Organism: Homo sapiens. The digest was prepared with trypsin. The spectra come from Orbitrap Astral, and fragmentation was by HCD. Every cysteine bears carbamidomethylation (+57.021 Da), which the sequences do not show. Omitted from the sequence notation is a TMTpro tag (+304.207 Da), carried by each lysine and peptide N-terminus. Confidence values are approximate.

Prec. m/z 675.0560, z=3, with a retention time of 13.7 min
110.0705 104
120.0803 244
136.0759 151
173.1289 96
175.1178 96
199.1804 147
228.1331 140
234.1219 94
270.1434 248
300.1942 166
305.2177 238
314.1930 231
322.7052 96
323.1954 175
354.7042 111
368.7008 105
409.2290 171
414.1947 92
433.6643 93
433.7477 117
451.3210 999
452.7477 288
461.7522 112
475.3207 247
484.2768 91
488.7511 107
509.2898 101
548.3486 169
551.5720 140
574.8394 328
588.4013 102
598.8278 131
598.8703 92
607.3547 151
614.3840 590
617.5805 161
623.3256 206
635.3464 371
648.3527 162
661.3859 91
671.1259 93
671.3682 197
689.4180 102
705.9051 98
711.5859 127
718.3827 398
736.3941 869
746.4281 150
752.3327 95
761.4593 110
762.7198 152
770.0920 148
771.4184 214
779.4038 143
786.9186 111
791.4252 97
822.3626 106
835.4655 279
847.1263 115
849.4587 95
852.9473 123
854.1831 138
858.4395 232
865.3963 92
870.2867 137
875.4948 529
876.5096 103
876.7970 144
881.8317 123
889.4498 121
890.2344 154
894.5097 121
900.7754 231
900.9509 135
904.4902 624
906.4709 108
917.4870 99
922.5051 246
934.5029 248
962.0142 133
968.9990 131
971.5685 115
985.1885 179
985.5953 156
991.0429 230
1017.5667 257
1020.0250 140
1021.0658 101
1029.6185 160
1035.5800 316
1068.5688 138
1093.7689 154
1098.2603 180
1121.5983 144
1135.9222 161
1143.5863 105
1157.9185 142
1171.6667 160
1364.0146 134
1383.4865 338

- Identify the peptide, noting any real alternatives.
  IGCTVSLLNFYK
Posterior probability: 0.99
Next best: nothing close

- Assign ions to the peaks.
  F immonium at 120.0803, Y immonium at 136.0759, int(VSL) at 300.1942, y1 at 451.3210, b2 at 475.3207, a3 at 607.3547, y2 at 614.3840, b3 at 635.3464, b4-H2O at 718.3827, b4 at 736.3941, y3 at 761.4593, b5 at 835.4655, y4 at 875.4948, a6 at 894.5097, b6-H2O at 904.4902, b6 at 922.5051, y5-NH3 at 971.5685, b7-H2O at 1017.5667, b7 at 1035.5800, y7-NH3 at 1171.6667

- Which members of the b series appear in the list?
  b2, b3, b4, b5, b6 and b7.